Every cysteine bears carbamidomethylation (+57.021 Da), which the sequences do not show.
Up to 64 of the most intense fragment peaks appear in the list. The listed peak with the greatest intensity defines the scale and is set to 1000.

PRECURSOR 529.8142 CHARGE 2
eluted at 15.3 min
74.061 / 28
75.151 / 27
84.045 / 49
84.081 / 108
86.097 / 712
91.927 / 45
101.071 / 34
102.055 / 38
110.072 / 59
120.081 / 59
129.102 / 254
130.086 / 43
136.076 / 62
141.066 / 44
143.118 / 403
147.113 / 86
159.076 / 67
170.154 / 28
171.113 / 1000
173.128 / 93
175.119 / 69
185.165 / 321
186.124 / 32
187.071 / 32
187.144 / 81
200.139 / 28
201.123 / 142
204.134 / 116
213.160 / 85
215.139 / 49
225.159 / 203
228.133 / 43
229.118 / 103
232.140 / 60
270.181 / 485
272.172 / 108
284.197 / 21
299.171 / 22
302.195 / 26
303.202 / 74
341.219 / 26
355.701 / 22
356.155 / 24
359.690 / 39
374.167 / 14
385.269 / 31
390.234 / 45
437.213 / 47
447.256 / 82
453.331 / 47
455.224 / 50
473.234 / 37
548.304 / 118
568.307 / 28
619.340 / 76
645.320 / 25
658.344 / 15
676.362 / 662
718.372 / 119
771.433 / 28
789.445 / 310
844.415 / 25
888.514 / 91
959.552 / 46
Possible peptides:
1. VAVIGATGSVGK (99%)
PTMs: none
Formula: C46H83N13O15
Error: +0.6 ppm
Share of listed intensity explained: 73%
Bond coverage: 11 of 11
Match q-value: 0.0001
Source protein: 1-deoxy-D-xylulose 5-phosphate reductoisomerase (dxr, B5Y8J4)
Position in protein: 5-16
Observed mass: 1057.614 Da
Stretches of unproven order: none
Peak identities: 74.061 is Imm-T, 84.081 is Imm-K-NH3, 86.097 is Imm-L/I, 129.102 is y1-H2O, 130.086 is y1-NH3, 141.066 is internal-TG-H2O, 143.118 is a2, 147.113 is y1, 159.076 is internal-TG, 171.113 is b2, 185.165 is internal-VI-CO, 186.124 is y2-H2O, 204.134 is y2, 213.160 is internal-VI, 270.181 is b3, 284.197 is internal-AVI, 303.202 is y3, 341.219 is internal-AVIG, 390.234 is y4, 447.256 is y5, 548.304 is y6, 619.340 is y7, 676.362 is y8, 771.433 is y9-H2O, 789.445 is y9, 888.514 is y10, 959.552 is y11

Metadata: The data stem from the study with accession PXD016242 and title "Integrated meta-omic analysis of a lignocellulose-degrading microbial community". Digestion enzyme: trypsin. Note that the data were acquired on Q Exactive with HCD fragmentation.